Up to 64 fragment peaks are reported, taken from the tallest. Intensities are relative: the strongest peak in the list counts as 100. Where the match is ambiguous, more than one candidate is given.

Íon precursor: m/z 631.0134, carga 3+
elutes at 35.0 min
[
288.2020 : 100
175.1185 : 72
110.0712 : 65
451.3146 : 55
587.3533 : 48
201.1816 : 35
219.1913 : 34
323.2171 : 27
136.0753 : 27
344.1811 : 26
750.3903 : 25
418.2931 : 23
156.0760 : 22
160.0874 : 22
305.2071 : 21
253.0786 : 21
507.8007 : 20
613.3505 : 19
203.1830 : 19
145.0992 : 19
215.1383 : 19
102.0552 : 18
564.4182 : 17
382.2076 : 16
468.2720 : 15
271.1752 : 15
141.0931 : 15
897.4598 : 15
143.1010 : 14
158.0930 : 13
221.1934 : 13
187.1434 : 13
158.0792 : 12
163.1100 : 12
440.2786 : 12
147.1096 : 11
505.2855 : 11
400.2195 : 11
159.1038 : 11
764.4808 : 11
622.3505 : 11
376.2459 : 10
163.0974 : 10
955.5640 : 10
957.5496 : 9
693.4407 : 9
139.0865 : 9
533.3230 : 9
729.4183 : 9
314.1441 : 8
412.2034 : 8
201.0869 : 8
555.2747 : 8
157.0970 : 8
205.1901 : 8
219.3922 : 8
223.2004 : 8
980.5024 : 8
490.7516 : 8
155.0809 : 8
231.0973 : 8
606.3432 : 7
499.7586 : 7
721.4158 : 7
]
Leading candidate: [iTRAQ8plex]-AETSGFTEAELK[iTRAQ8plex] [90%]
Theoretical neutral mass: 1890.0196 Da
Explained intensity: 14%
Backbone bonds with an ion: 8 of 11
Source protein: Putative alpha-2-macroglobulin receptor-associated protein (C7M84_005991, A0A423TG43)
Species: Penaeus vannamei
Observed mass: 1890.018 Da
Ion assignments:
mz,ion
102.06,E immonium
376.25,b1
451.31,y1
505.29,b2
606.34,b3
693.44,y3
750.39,b5
764.48,y4
897.46,b6
980.50,b7-18

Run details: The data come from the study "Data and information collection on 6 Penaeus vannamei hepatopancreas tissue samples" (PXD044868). Sample organism: Penaeus vannamei. Sample conditions: material: hepatopancreas; treatment: white spot syndrome virus infection; time: 12 h post infection. The protein sample was treated with trypsin for digestion. Instrument = Q Exactive HF.